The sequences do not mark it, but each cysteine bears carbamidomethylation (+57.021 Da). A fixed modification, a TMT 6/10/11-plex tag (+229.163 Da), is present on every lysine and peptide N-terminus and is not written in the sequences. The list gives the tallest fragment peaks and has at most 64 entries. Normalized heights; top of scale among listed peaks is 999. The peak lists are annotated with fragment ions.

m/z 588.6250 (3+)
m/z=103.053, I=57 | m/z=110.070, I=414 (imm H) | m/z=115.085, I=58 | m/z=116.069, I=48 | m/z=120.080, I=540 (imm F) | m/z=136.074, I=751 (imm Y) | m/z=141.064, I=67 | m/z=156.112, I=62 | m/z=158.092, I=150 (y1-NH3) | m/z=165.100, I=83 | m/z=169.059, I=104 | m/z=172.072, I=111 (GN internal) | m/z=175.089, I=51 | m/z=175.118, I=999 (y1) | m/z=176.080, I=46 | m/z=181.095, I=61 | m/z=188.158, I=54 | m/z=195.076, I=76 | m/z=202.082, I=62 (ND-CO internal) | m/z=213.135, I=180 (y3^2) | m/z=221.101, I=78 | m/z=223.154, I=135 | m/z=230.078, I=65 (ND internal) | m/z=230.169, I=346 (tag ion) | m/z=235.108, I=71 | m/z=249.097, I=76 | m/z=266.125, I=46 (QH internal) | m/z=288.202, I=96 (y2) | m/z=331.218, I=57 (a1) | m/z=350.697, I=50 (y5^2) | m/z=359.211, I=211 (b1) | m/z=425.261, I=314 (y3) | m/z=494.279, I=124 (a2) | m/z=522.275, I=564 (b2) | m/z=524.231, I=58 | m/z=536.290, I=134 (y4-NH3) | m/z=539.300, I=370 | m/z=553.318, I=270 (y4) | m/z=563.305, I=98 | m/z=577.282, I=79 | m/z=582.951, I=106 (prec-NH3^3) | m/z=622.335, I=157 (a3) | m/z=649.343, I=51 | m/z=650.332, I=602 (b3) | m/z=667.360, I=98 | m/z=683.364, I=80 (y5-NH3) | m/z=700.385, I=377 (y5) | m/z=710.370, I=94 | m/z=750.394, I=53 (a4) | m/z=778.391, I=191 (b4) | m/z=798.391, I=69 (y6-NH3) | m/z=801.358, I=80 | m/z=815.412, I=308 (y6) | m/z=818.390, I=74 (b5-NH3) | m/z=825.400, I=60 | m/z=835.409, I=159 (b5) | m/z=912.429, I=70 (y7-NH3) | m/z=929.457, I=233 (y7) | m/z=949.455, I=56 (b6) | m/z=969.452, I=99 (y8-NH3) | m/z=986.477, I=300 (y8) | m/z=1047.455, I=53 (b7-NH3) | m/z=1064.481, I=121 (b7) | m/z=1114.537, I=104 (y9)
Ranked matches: {"EYQQGNDFQHIR": 0.99}
Mass error: -3.3 ppm | Explained intensity: 80% | Bonds covered: 11 of 11 | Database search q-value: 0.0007 | Precursor neutral mass: 1762.853 Da

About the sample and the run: EVs isolated from culture medium; proteins extracted with an exosome protein kit, reduced with DTT, alkylated with iodoacetamide, trypsin digested, C18 desalted, TMT labelled, HPLC fractionated, LC-MS/MS, MaxQuant. Sample conditions: organism: Haematococcus pluvialis; material: extracellular vesicles from culture medium; treatment: high light (350 µmol/m2/s) and sodium acetate (45 mM) stress; extract: exosome protein extraction kit, tryptic peptides; method: TMT labelling, HPLC fractionation, LC-MS/MS. The digesting enzyme was trypsin.